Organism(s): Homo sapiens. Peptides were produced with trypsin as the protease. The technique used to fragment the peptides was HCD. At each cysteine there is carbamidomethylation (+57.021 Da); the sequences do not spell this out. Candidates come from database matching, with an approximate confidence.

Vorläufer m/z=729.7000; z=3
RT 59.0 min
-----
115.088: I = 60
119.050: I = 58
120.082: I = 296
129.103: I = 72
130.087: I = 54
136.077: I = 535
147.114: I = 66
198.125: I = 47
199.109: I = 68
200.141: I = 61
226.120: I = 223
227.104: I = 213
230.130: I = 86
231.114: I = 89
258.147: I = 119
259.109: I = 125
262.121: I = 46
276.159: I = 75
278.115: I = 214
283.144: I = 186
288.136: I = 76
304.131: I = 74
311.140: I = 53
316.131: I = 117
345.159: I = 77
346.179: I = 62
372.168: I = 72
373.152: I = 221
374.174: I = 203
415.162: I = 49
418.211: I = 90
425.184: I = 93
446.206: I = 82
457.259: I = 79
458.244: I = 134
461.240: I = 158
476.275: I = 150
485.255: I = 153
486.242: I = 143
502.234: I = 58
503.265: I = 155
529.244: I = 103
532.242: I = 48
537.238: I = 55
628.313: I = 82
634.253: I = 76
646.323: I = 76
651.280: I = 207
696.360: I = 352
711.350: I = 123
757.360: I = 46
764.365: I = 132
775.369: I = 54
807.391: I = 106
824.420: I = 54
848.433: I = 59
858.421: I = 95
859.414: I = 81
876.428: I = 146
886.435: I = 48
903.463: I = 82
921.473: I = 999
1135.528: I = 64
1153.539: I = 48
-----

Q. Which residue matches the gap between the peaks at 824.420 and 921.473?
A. Subtraction gives 97.053, which matches the residue mass of proline (P) (97.053).

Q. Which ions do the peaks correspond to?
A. 120.082: immonium F | 129.103: y1-H2O | 130.087: y1-NH3 | 136.077: immonium Y | 147.114: y1 | 198.125: PQ-CO internal | 199.109: PE-CO internal | 226.120: PQ internal | 227.104: PE internal | 230.130: y4-NH3²⁺ | 258.147: y2-H2O | 259.109: b2-NH3 | 262.121: FGG internal | 276.159: y2 | 278.115: YN internal | 283.144: PQG internal | 311.140: FY internal | 316.131: b3-NH3 | 372.168: b4-H2O | 373.152: b4-NH3 | 374.174: PEF internal | 425.184: FYN internal | 446.206: PQGY internal | 461.240: y8²⁺ | 476.275: y4 | 485.255: b5-H2O | 486.242: b5-NH3 | 503.265: b5 | 537.238: PEFY internal | 646.323: PQGYTV internal | 651.280: PEFYN internal | 696.360: y6 | 711.350: b7-H2O | 764.365: PEFYNI internal | 807.391: y7-NH3 | 824.420: y7 | 848.433: a8 | 858.421: b8-H2O | 876.428: b8 | 903.463: y8-H2O | 921.473: y8 | 1135.528: b10-H2O | 1153.539: b10

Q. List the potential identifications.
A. QFGGLPEFYNIPQGYTVEK (confidence 0.99)

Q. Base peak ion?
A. The annotation at m/z 921.473 is y8, which stands for the last 8 residues (PQGYTVEK), charge 1+.

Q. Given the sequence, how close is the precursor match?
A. Calc. m/z 729.6967, error +4.5 ppm.